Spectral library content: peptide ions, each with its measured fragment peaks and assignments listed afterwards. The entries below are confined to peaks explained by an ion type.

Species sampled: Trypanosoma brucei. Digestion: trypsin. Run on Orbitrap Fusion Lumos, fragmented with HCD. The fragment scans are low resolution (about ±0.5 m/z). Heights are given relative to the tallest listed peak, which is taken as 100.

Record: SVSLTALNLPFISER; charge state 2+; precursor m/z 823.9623
159.1, 39 <a2>; 169.1, 7 <b2-H2O>; 175.1, 28 <y1>; 187.1, 35 <b2>; 256.2, 37 <b3-H2O>; 274.1, 25 <b3>; 286.2, 7 <y2-H2O>; 369.2, 13 <b4-H2O>;
373.2, 7 <y3-H2O>; 391.2, 21 <y3>; 392.2, 7 <y3 M+1>; 470.3, 7 <b5-H2O>; 504.3, 7 <y4>; 541.3, 12 <b6-H2O>; 731.4, 14 <y6-NH3 or y13²⁺>; 748.5, 100 <y6>;
749.4, 33 <y6 M+1>; 861.5, 34 <y7>; 862.5, 13 <y7 M+1>; 958.5, 10 <y8-NH3>; 975.6, 80 <y8>; 976.5, 30 <y8 M+1>; 1088.7, 54 <y9>; 1089.7, 39 <y9 M+1>;
1159.7, 62 <y10>; 1160.7, 30 <y10 M+1>; 1260.7, 61 <y11>; 1261.8, 42 <y11 M+1>; 1373.8, 8 <y12>; 1460.9, 9 <y13>; 1461.9, 10 <y13 M+1>
Posterior probability: 0.99